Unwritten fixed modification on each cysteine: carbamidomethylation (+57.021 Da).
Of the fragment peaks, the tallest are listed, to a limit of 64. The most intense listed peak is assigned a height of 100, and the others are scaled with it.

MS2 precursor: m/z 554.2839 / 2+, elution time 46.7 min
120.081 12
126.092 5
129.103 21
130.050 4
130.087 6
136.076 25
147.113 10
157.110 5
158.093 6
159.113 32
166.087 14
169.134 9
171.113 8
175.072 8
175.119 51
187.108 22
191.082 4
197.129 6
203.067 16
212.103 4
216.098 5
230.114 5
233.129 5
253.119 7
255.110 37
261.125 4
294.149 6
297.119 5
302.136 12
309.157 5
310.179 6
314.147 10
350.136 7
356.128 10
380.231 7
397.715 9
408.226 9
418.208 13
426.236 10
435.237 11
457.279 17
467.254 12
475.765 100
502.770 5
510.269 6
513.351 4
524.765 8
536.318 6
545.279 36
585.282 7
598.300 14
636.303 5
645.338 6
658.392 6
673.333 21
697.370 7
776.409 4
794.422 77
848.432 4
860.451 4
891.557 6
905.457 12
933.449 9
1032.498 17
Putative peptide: [Acetyl]-DRPVYPYR
Match confidence: strong, 85%
Next best: n/a
Elemental formula: C51H74N14O14; Monoisotopic mass: 1106.5509 Da; Error: +2.1 ppm; Explained intensity: 55%; Backbone bonds with an ion: 6 of 7; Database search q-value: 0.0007; Measured neutral mass: 1106.553 Da; Order taken from the database: P6-Y7
Peak labels: 130.050 is a1; 136.076 is imm. Y; 157.110 is y1-H2O; 158.093 is y1-NH3; 169.134 is internal PV-CO; 175.119 is y1; 197.129 is internal PV; 233.129 is internal YP-CO; 261.125 is internal YP; 297.119 is b2-NH3; 314.147 is b2; 397.715 is y6++; 418.208 is y3-NH3; 435.237 is y3; 467.254 is y7-NH3++; 475.765 is y7++; 510.269 is b4; 545.279 is precursor-H2O++; 598.300 is y4; 645.338 is a5; 673.333 is b5; 697.370 is y5; 794.422 is y6; 905.457 is a7; 933.449 is b7

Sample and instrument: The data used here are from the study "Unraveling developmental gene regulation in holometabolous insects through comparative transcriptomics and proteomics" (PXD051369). Sample origin: Bombyx mori. Sample conditions: material: whole animal; time: pupa, day 3 post-pupation; stage: pupa. Protease for the digest: trypsin. Which instrument and fragmentation? Orbitrap Exploris 480 and HCD.